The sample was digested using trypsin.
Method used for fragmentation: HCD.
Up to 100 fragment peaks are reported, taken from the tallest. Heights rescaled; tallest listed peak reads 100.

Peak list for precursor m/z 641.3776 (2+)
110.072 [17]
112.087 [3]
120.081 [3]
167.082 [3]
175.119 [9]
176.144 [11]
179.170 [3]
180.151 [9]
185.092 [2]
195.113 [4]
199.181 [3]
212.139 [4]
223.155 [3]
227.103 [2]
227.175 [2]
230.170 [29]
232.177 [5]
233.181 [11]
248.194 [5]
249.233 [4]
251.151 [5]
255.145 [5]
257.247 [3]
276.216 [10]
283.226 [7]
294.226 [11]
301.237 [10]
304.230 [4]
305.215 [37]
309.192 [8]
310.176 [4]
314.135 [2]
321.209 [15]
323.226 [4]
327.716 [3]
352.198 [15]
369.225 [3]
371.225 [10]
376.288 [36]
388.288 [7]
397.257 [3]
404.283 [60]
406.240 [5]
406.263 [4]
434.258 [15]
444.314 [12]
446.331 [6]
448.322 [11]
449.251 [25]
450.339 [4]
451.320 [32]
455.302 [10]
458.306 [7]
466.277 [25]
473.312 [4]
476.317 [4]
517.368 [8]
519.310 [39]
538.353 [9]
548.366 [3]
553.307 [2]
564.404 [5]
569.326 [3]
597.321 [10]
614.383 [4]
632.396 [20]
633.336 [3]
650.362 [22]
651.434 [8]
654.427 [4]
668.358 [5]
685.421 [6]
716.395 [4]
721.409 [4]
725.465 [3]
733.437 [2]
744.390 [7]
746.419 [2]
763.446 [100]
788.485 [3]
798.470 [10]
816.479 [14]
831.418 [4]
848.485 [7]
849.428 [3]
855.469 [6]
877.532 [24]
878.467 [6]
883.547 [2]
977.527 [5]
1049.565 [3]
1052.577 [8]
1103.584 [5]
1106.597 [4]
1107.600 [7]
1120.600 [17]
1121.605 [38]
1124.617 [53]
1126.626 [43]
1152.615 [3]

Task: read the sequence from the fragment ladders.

The precursor's neutral mass is 1280.741 Da, given m/z 641.3776 and charge 2+.

Series: y; read from: C-terminus; start: water plus a proton (19.018):
y1 175.119: +156.101 = R
y3 369.225: +194.106 = a mass that would fit P + P
y4 466.277: +97.052 = P
y5 553.307: +87.030 = S
y6 650.362: +97.055 = P
y7 763.446: +113.084 = L/I
y8 878.467: +115.021 = D
Beyond the last y ion, up to the whole peptide (MH+): 403.28 = V with the terminal +304.21

b series, reading in from the N-terminus, initial value a proton (1.007):
b1 404.283: +403.276 = V with the terminal +304.21
b2 519.310: +115.027 = D
b3 632.396: +113.086 = L/I
b5 816.479: +184.083 = perhaps P + S (order unknown)

From these steps alone: (+304.21)-VDLPSP[194.106]R. Read L as L or I.

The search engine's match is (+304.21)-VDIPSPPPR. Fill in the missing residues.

The gap of 194.106 is PP, calculated 194.106.
Total: 1280.741 Da calculated, 1280.741 Da from the precursor.

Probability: 99%
Ion assignments: 175.119 (y1) | 369.225 (y3) | 466.277 (y4) | 553.307 (y5) | 650.362 (y6) | 763.446 (y7) | 878.467 (y8) | 404.283 (b1) | 519.310 (b2) | 632.396 (b3) | 816.479 (b5) | 255.145 (y2-17) | 352.198 (y3-17) | 449.251 (y4-17) | 633.336 (y6-17) | 746.419 (y7-17) | 614.383 (b3-18) | 798.470 (b5-18) | 376.288 (a1) | 788.485 (a5) | 112.087 (imm(R-17)) | 305.215 (tag ion)